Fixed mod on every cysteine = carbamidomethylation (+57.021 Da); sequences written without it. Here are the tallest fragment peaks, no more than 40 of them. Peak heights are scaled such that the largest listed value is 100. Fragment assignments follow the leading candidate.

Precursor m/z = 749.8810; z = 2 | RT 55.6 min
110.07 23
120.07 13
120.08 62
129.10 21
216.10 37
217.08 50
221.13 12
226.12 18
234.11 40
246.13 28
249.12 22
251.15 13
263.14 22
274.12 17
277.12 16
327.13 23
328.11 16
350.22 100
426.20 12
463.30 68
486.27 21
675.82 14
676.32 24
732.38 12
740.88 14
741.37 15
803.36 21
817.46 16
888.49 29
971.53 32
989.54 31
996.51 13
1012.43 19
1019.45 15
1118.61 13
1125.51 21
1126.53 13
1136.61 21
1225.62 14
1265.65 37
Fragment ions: 120.07 -> y1; 234.11 -> y2; 350.22 -> b3; 463.30 -> b4; 817.46 -> b7; 888.49 -> b8; 989.54 -> b9; 1136.61 -> b10; 1265.65 -> b11; 216.10 -> y2-H2O; 217.08 -> y2-NH3; 971.53 -> b9-H2O; 486.27 -> b9-H2O²⁺; 1118.61 -> b10-H2O; 740.88 -> precursor-H2O²⁺; 741.37 -> precursor-NH3²⁺; 221.13 -> internal TF-CO; 226.12 -> internal PQ; 249.12 -> internal TF; 251.15 -> internal LH; 277.12 -> internal FE; 426.20 -> internal PQEA; 110.07 -> imm(H); 120.08 -> imm(F)
Candidates:
* VLHIPQEATFENT (99%)
Mods: none
Theoretical neutral mass: 1497.7464 Da
Error: +0.7 ppm
Matched intensity: 71%
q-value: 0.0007
Peptide ends: one end was not made by the enzyme
Order not shown by the fragments: V1-H3, P5-E7

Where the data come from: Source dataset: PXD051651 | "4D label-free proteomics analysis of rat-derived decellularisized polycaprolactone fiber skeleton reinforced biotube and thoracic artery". In terms of species, the sample is from Rattus norvegicus. Decellularized scaffolds trypsin-digested; peptides separated on EASY-nLC 1000 nano-UHPLC, NSI ionization, analysed label-free (4D) on Orbitrap Exploris 480. The sample: material: decellularized polycaprolactone fiber reinforced biotube. The sample was digested using trypsin. Fragmented by HCD.